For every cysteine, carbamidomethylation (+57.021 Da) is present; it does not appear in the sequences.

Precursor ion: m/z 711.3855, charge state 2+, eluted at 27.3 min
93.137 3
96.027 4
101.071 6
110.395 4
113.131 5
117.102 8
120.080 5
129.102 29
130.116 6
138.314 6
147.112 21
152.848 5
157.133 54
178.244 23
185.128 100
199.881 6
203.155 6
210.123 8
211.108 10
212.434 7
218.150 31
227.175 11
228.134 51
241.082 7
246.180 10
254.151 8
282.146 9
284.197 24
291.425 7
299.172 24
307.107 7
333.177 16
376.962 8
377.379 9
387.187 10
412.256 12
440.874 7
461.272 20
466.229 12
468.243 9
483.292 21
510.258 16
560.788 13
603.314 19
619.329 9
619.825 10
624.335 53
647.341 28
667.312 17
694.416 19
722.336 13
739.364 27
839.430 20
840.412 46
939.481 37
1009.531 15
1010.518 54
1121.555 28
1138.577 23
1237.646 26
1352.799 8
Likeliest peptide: AIVQAVTN[Deamidated]YKDAK 99%
Molecular formula: C63H104N16O21; Theoretical neutral mass: 1420.7562 Da; Mass error: +0.2 ppm; Explained intensity: 67%; Backbone bonds with an ion: 11 of 12; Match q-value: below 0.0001; From protein: Pyridoxal 5'-phosphate synthase subunit PdxS (pdxS, A0A0S3UJQ7); Neutral mass: 1420.756 Da; Residues whose order the peaks leave open: A1-I2
Explained peaks: 185.13 (b2), 157.13 (a2), 1010.52 (y9), 624.34 (y5), 228.13 (int. VQ), 840.41 (y7), 939.48 (y8), 218.15 (y2), 129.10 (y1-18), 1121.56 (y10-17), 739.36 (y6), 1237.65 (y11), 299.17 (int. VQA), 284.20 (b3), 1138.58 (y10), 483.29 (b5), 147.11 (y1), 461.27 (y4), 333.18 (y3), 722.34 (y6-17), 560.79 (y10-18^2), 412.26 (b4), 387.19 (int. AVTN[Deamidated]), 619.33 (y11^2), 101.07 (Q immonium)

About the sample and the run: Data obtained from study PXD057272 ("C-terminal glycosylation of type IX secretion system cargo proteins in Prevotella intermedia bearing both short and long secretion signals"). This one is from Prevotella intermedia ATCC 25611 = DSM 20706. The study characterises C-terminal glycosylation and signal cleavage of type IX secretion system cargo proteins in Prevotella intermedia, which carry short or long C-terminal signal domains. Membrane and outer membrane vesicle fractions were partially deglycosylated, separated by SDS-PAGE into gel segments and analysed by LC-MS/MS; culture fluid proteins below 10 kDa were analysed to locate cleavage sites. Sample conditions: strain: ATCC 25611; medium: brain-heart infusion and tryptic soy broth with hemin, vitamin K and cysteine; time: 24 h growth. Digestion was done with trypsin. MS instrument: Orbitrap Fusion Lumos.